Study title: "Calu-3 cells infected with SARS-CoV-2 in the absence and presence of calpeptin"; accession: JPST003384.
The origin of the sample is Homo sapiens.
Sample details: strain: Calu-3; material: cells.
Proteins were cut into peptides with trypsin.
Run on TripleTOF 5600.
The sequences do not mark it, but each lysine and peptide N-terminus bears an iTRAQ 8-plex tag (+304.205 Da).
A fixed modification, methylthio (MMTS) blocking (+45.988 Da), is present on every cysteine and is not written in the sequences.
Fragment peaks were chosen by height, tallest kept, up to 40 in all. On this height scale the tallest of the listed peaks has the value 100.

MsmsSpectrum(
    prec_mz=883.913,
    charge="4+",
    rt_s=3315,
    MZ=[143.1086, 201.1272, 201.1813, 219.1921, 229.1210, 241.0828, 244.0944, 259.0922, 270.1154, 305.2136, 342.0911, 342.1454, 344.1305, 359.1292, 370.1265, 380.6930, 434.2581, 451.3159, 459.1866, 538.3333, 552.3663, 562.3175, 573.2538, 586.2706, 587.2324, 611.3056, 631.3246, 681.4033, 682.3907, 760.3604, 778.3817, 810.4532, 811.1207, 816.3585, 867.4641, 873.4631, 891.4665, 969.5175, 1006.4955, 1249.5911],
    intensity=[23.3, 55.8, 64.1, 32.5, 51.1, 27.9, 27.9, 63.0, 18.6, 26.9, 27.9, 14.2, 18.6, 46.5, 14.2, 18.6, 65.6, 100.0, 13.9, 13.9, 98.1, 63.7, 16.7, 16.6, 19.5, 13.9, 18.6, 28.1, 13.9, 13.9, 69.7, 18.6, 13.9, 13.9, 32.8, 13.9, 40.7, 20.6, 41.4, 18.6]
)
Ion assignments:
* 241.08 = int(EE-H2O)
* 259.09 = int(EE)
* 305.21 = whole tag
* 434.26 = b1
* 451.32 = y1
* 552.37 = y2
* 562.32 = b2
* 631.32 = b3-H2O
* 681.40 = y3
* 778.38 = b4
* 810.45 = y4
* 867.46 = y5
* 873.46 = b5-H2O
* 891.47 = b5
* 1006.50 = b6
* 1249.59 = b8
Match: EQSELDQDLDDVEEVEEEETGEETK
Estimated confidence: 0.90
Other contenders: nothing close
Modified residues: only the fixed ones
Calculated mass: 3531.6209 Da
Matched intensity: 55%
Backbone bonds with an ion: 11 of 24
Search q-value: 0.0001
Source protein: Nucleosome assembly protein 1-like 1 (NAP1L1, P55209)
Location: 8-32
Measured neutral mass: 3531.623 Da